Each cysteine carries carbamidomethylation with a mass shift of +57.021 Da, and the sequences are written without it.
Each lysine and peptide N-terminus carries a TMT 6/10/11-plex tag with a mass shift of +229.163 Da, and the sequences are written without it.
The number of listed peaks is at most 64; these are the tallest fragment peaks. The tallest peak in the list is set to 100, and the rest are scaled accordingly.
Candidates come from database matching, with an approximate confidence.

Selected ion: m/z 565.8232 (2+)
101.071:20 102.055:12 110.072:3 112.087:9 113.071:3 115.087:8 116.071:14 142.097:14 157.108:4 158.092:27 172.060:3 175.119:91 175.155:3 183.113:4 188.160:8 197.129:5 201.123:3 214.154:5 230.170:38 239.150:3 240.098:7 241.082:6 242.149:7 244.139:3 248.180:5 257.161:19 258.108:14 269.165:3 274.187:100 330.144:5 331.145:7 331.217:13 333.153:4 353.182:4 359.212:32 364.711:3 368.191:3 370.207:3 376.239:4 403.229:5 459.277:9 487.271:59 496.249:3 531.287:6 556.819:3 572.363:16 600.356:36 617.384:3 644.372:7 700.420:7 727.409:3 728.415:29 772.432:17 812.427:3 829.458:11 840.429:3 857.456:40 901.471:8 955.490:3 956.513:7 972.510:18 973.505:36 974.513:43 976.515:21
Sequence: EQIQEVR
Confidence: 0.99
Modified residues: only the fixed ones
Calculated monoisotopic mass: 1129.6294 Da
Error: +2.1 ppm
Explained intensity: 71%
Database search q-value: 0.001
Precursor neutral mass: 1129.632 Da
Residues whose order the peaks leave open: none
Interpreted peaks:
175.119	y(1)
274.187	y(2)
403.229	y(3)
531.287	y(4)
644.372	y(5)
772.432	y(6)
359.212	b(1)
487.271	b(2)
600.356	b(3)
728.415	b(4)
857.456	b(5)
157.108	y(1)-H2O
158.092	y(1)-NH3
257.161	y(2)-NH3
840.429	b(5)-NH3
331.217	a(1)
459.277	a(2)
572.363	a(3)
700.420	a(4)
829.458	a(5)
556.819	precursor-H2O^2+
214.154	int. QI-CO
240.098	int. QE-H2O
242.149	int. QI
258.108	int. QE
370.207	int. QIQ
101.071	immonium Q
102.055	immonium E
112.087	immonium R-NH3
230.170	tag ion

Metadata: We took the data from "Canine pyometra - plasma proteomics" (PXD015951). Sample: Canis lupus familiaris. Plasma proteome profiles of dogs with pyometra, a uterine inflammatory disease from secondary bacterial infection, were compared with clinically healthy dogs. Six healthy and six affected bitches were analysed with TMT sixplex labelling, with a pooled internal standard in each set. The sample: material: blood plasma. The digesting enzyme was trypsin. Instrument used: Q Exactive Plus.